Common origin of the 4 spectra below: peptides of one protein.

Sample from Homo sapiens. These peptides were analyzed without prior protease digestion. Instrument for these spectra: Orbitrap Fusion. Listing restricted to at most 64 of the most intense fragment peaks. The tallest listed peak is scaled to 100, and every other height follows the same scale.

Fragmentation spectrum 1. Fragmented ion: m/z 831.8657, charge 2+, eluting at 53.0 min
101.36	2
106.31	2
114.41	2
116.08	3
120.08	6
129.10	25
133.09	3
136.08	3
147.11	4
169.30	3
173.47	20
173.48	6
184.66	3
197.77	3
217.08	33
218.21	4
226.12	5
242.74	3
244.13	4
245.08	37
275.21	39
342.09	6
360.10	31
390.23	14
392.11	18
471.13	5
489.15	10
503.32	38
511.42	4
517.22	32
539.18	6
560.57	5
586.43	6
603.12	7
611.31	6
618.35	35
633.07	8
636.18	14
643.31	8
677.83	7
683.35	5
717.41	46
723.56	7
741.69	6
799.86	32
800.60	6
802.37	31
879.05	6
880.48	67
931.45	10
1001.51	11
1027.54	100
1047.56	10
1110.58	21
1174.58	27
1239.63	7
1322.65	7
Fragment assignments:
| m/z | ion |
|---|---|
| 147.11 | y1 +K |
| 275.21 | y2 +K |
| 390.23 | y3 +D |
| 503.32 | y4 +L |
| 618.35 | y5 +D |
| 717.41 | y6 +V |
| 880.48 | y7 +Y |
| 1027.54 | y8 +F |
| 1174.58 | y9 +M(+15.99) |
| 245.08 | b2 +DE |
| 360.10 | b3 +D |
| 489.15 | b4 +E |
| 636.18 | b5 +M(+15.99) |
| 129.10 | y1-H2O |
| 1110.58 | y9-CH4SO |
| 1239.63 | y10-CH4SO |
| 643.31 | y10-H2O(2+) |
| 342.09 | b3-H2O |
| 471.13 | b4-H2O |
| 217.08 | a2 |
| 799.86 | p-CH4SO(2+) |
| 244.13 | internal-DK |
| 392.11 | internal-DEM(+15.99) |
| 539.18 | internal-DEM(+15.99)F |
| 120.08 | immonium F |
| 136.08 | immonium Y |
Putative peptide: DEDEM(+15.99)FYVDLDKK (secure)

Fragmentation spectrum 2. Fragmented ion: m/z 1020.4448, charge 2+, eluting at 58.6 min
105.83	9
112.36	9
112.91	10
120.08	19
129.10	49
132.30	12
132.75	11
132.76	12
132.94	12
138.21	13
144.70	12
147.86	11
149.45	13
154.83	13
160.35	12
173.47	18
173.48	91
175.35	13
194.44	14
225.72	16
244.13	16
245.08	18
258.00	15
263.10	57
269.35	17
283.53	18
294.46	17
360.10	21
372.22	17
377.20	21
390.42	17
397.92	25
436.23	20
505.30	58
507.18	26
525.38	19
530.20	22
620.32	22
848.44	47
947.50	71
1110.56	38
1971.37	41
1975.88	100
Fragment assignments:
| m/z | ion |
|---|---|
| 377.20 | y3 +KET |
| 505.30 | y4 +K |
| 620.32 | y5 +D |
| 848.44 | y7 +DL |
| 947.50 | y8 +V |
| 1110.56 | y9 +Y |
| 263.10 | b2 +FD |
| 507.18 | b4 +ED |
| 360.10 | internal-DED |
| 372.22 | internal-DKK |
| 120.08 | immonium F |
Putative peptide: FDEDEM(+15.99)FYVDLDKKET (secure)

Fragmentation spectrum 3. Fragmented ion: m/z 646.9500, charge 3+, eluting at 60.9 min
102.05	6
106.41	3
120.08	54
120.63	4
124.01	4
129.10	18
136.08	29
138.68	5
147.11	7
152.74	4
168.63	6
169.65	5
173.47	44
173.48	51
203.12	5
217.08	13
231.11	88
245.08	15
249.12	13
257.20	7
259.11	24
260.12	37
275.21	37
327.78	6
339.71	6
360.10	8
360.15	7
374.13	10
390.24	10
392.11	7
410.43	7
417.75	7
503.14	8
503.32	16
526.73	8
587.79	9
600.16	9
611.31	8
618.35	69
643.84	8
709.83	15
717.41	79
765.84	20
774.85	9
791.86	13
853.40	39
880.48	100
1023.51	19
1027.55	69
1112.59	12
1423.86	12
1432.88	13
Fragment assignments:
| m/z | ion |
|---|---|
| 147.11 | y1 +K |
| 275.21 | y2 +K |
| 390.24 | y3 +D |
| 503.32 | y4 +L |
| 618.35 | y5 +D |
| 717.41 | y6 +V |
| 880.48 | y7 +Y |
| 1027.55 | y8 +F |
| 587.79 | y9(2+) +M(+15.99) |
| 709.83 | y11(2+) +DE |
| 129.10 | y1-H2O |
| 257.20 | y2-H2O |
| 259.11 | b2-H2O |
| 374.13 | b3-H2O |
| 102.05 | a1 |
| 249.12 | a2 |
| 217.08 | internal-DE-CO |
| 245.08 | internal-DE |
| 360.10 | internal-DED |
| 392.11 | internal-DEM(+15.99) |
| 120.08 | immonium F |
| 136.08 | immonium Y |
Putative peptide: EFDEDEM(+15.99)FYVDLDKK (secure)

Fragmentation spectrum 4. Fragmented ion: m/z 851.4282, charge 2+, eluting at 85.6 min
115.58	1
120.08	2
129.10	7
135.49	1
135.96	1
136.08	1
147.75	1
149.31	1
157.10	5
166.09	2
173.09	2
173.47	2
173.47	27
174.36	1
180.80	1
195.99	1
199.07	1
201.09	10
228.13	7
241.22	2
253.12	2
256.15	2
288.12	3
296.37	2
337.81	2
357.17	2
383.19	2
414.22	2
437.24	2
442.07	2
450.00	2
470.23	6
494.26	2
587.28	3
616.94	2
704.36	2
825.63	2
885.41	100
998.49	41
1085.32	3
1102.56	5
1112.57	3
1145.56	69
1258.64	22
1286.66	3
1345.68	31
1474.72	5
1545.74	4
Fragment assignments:
| m/z | ion |
|---|---|
| 166.09 | y1 +F |
| 253.12 | y2 +S |
| 885.41 | y7 |
| 998.49 | y8 +L |
| 1145.56 | y9 +F |
| 1258.64 | y10 +L |
| 1345.68 | y11 +S |
| 1474.72 | y12 +E |
| 1545.74 | y13 +A |
| 157.10 | b2 +GV |
| 228.13 | b3 +A |
| 357.17 | b4 +E |
| 704.36 | b7 +SLF |
| 1286.66 | b12 |
| 129.10 | a2 |
| 173.09 | internal-AE-CO |
| 201.09 | internal-AE |
| 288.12 | internal-AES |
| 470.23 | internal-PRTD |
| 120.08 | immonium F |
| 136.08 | immonium Y |
Putative peptide: GVAESLFLPRTDYSF (secure)

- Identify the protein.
  HLA class II histocompatibility antigen, DP alpha 1 chain (HLA-DPA1, P20036).

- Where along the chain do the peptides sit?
  EFDEDEMFYVDLDKK (56-70), FDEDEMFYVDLDKKET (57-72), DEDEMFYVDLDKK (58-70), GVAESLFLPRTDYSF (162-176).

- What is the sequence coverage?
  12% of the sequence (32 out of 260 residues).